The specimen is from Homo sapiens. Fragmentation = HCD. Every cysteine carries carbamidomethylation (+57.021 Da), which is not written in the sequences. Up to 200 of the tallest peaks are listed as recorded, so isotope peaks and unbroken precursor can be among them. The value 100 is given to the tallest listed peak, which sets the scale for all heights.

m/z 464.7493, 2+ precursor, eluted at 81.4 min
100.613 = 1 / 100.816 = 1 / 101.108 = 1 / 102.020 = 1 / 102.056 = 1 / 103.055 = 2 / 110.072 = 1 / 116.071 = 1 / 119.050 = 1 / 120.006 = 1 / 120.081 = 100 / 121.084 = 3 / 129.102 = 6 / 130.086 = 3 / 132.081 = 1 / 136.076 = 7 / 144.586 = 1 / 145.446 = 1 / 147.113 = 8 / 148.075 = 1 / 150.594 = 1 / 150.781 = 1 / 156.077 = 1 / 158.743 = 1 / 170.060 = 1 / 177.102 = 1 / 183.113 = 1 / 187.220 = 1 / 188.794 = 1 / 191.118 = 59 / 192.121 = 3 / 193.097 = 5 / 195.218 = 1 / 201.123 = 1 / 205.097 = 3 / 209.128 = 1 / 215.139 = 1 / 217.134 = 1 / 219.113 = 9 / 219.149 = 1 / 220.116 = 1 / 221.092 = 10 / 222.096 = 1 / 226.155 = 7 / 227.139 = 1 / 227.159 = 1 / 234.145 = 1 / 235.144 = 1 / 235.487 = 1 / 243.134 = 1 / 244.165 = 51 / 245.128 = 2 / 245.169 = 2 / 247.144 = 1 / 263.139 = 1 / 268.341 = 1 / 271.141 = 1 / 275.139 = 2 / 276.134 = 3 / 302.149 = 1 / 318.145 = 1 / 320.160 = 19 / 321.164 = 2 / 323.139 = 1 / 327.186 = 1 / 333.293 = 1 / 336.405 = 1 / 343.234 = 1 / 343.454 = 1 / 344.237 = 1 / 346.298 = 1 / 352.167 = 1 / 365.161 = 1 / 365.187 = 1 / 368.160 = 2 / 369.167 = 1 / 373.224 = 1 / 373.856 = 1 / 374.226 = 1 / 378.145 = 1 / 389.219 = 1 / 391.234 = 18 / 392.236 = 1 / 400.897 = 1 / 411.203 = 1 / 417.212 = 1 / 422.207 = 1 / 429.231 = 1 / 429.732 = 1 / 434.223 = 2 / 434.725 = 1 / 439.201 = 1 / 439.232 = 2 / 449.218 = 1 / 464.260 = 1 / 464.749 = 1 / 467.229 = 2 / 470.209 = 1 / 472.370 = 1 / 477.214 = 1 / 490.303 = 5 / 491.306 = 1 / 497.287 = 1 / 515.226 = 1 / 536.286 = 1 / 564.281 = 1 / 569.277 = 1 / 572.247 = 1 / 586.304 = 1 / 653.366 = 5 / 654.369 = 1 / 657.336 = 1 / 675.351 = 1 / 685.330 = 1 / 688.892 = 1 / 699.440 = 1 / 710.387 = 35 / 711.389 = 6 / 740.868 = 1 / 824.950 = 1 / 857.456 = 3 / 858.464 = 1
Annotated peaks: 147.113 y1 +K | 244.165 y2 +P | 391.234 y3 +F | 490.303 y4 +V | 653.366 y5 +Y | 327.186 y5²⁺ | 710.387 y6 +G | 857.456 y7 +F | 429.231 y7²⁺ | 219.113 b2 +AF | 276.134 b3 +G | 439.201 b4 +Y | 685.330 b6 +VF | 129.102 y1-H2O | 130.086 y1-NH3 | 226.155 y2-H2O | 227.139 y2-NH3 | 373.224 y3-H2O | 191.118 a2 | 411.203 a4 | 657.336 a6 | 464.749 prec²⁺ | 177.102 internal-FG-CO | 193.097 internal-GY-CO | 205.097 internal-FG | 217.134 internal-FP-CO | 219.149 internal-VF-CO | 221.092 internal-GY | 235.144 internal-YV-CO | 245.128 internal-FP | 247.144 internal-VF | 263.139 internal-YV | 320.160 internal-GYV | 368.160 internal-FGY | 467.229 internal-FGYV | 101.108 imm. K | 120.081 imm. F | 136.076 imm. Y | 121.084 imm. F 13C | 192.121 a2 13C | 220.116 b2 13C | 222.096 internal-GY 13C | 227.159 y2-H2O 13C | 245.169 y2 13C | 321.164 internal-GYV 13C | 374.226 y3-H2O 13C | 392.236 y3 13C | 429.732 y7²⁺ 13C | 491.306 y4 13C | 654.369 y5 13C | 711.389 y6 13C | 858.464 y7 13C
Peptide call: AFGYVFPK
Assignment confidence: very strong
Theoretical neutral mass: 927.4854 Da; Mass error: -1.5 ppm; Share of listed intensity explained: 94%; Source protein: Apolipoprotein B-100 (APOB, P04114); Protein's organism: Homo sapiens; Neutral mass: 927.484 Da